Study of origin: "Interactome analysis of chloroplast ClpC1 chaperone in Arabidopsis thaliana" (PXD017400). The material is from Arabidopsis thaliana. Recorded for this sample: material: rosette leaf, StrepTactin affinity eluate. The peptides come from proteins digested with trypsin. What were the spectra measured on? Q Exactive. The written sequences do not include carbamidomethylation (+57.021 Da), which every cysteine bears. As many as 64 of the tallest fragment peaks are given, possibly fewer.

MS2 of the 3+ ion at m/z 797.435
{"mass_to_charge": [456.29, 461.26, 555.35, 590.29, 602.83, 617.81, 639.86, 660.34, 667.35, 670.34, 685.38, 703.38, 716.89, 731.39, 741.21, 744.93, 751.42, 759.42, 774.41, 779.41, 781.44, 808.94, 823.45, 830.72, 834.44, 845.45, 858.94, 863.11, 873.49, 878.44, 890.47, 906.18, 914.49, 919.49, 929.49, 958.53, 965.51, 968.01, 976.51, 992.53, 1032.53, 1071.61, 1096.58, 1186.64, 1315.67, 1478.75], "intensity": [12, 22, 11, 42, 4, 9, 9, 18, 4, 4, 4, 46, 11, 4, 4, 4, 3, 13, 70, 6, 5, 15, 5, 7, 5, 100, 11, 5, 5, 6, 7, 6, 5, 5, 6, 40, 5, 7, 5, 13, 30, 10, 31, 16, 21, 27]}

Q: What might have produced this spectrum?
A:
* VVKEVTGAKYEDLLAAIEAARSG (prob. 99%)

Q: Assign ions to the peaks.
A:
ion	m/z
b4+	456.29
b5+	555.35
y6+	590.29
b11++	602.83
b12++	660.34
y7+	703.38
b13++	716.89
y21+++	731.39
y8+	774.41
b15++	808.94
y9+	845.45
y17-H2O++	858.94
y10+	958.53
b18++	965.51
y19++	968.01
b19-NH3++	992.53
y20++	1032.53
y11+	1071.61
y21++	1096.58
y12+	1186.64
y13+	1315.67
y14+	1478.75